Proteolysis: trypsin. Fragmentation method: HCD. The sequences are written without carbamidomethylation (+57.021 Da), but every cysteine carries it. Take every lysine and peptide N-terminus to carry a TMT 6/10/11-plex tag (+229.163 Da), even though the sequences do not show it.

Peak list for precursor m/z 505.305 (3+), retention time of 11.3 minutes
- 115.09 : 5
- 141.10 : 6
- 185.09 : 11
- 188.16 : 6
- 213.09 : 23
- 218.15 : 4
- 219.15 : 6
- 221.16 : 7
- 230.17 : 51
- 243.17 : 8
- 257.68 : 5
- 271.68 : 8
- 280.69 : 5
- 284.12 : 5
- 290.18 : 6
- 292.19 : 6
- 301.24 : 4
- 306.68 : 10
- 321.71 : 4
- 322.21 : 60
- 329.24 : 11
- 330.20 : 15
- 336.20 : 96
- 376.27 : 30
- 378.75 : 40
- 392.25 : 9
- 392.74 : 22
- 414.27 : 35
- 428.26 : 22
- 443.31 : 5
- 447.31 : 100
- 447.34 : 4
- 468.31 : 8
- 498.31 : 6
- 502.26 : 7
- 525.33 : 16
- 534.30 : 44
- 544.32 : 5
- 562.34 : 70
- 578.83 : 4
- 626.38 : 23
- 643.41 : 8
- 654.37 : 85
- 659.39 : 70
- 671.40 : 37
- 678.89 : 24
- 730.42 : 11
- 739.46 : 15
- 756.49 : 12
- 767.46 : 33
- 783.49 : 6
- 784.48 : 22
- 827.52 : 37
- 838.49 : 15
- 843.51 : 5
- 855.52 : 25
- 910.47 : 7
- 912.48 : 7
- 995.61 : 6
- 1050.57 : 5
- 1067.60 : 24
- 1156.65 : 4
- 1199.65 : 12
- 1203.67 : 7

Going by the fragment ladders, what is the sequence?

The precursor's neutral mass is 1512.893 Da, given m/z 505.305 and charge 3+.

y ladder, read from the C-terminal end, beginning with water plus a proton (19.018):
y1 376.27: +357.25 = K(+229.16)
y2 447.31: +71.04 = A
y3 562.34: +115.03 = D
y4 659.39: +97.05 = P
y5 730.42: +71.03 = A
y6 843.51: +113.09 = L/I
Remainder from the last y ion to MH+: 670.39 = a stretch that the mass alone does not identify

b ladder (N-terminus first), start = proton (1.007):
b1 329.24: +328.23 = V with the terminal +229.16
b ion 671.40: +342.16 = a stretch that the mass alone does not identify
b ion 784.48: +113.08 = L/I
b ion 855.52: +71.04 = A
b ion 1067.60: +212.08 = a gap that fits D + P (order open)
From: last b ion; to: whole peptide (MH+ - H2O); difference: 428.29 = a gap that fits A + K(+229.16) (order open)

Partial sequence: V[342.16 Da]LAPDAK. L stands for leucine or isoleucine, which have the same mass.

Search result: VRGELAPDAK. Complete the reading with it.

Gap 342.16 -> RGE (342.165)
Total: 1512.903 Da calculated, 1512.893 Da from the precursor.

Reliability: 99%
Peak labels:
185.09	internal-PD-CO
213.09	internal-PD
230.17	tag ion
243.17	b2++
271.68	b3++
284.12	internal-APD
301.24	a1
329.24	b1
330.20	y4++
336.20	b4++
376.27	y1
392.74	b5++
428.26	b6++
447.31	y2
468.31	b2-NH3
525.33	b3-NH3
534.30	b8++
544.32	y3-H2O
562.34	y3
643.41	a4
654.37	b4-NH3
659.39	y4
671.40	b4
730.42	y5
756.49	a5
767.46	b5-NH3
784.48	b5
827.52	a6
838.49	b6-NH3
843.51	y6
855.52	b6
1050.57	b8-NH3
1067.60	b8